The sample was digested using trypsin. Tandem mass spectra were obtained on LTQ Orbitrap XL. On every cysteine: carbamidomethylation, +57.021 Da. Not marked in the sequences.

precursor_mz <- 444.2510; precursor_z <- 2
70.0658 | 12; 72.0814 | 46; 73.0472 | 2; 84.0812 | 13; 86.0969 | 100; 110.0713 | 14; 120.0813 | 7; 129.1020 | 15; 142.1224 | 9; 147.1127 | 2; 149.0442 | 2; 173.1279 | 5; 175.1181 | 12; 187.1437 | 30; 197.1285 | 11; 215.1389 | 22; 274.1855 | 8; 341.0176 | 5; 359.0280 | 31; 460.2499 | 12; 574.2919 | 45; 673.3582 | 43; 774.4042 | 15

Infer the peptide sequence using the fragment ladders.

Precursor m/z = 444.2510, charge = 2+, neutral mass = 886.487 Da.

y fragments, read from the C-terminus, starting with one water and one proton (19.018):
y1 175.1181: +156.1003 = R
y2 274.1855: +99.0674 = V
y? 460.2499: +186.0644 = a gap that could be W, or A + D, or E + G
y? 574.2919: +114.0420 = N
y? 673.3582: +99.0663 = V
y? 774.4042: +101.0460 = T
How far from the last y ion to MH+? 113.09 = L/I

Combined: LTVN{186.0644}VR. These steps give only the mass of each gap. Any L could be I.

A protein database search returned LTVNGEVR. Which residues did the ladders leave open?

GE weighs 186.064, for the gap of 186.0644.
The whole peptide comes to 886.487 Da, against 886.487 measured.

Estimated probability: 99%
Peak labels:
175.1181: y1
274.1855: y2
460.2499: y4
574.2919: y5
673.3582: y6
774.4042: y7
215.1389: b2
197.1285: b2-H2O
187.1437: a2
72.0814: imm. V
86.0969: imm. L/I